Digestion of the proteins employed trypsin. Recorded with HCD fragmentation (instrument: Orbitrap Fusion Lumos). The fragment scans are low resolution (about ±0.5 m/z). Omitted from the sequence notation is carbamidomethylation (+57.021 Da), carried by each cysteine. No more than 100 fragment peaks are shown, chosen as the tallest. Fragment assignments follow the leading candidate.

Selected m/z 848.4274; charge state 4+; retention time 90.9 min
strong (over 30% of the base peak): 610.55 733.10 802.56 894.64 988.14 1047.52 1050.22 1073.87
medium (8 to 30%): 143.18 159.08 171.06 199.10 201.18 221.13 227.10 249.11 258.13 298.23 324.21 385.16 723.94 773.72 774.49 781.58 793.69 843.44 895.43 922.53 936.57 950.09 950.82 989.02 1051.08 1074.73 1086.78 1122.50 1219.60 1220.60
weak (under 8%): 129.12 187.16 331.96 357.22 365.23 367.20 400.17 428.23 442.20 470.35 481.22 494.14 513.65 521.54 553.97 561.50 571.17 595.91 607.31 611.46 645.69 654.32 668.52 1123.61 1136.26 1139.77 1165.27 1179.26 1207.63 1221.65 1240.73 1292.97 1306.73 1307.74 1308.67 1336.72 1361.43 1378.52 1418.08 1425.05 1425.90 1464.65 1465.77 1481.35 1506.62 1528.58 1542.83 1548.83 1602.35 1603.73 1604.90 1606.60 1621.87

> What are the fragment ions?
365.23 → y3
494.14 → y4
607.31 → y5
922.53 → y7
1122.50 → y9
1219.60 → y10
1306.73 → y11
1506.62 → y13
1603.73 → y14
802.56 → y14++
357.22 → b3
470.35 → b4
668.52 → b12++
1464.65 → b13
733.10 → b13++
781.58 → b14++
894.64 → b16++
1086.78 → b20++
201.18 → y2-NH3
610.55 → y10++ or b11++
159.08 → immonium W
1123.61 → y9 isotope
1307.74 → y11 isotope
1604.90 → y14 isotope

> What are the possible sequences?
RLSIFADKAFADEPPEPEASPSLWEIEFAK
Confidence: very strong
Alternatives: none found

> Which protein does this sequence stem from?
Small ribosomal subunit protein mS31 (Mrps31, Q61733), residues 244 to 273.

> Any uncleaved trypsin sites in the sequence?
2 (after R1 and K8).

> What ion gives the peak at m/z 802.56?
The signal at m/z 802.56 is annotated y14++: the last 14 residues (PEASPSLWEIEFAK), charge 2+.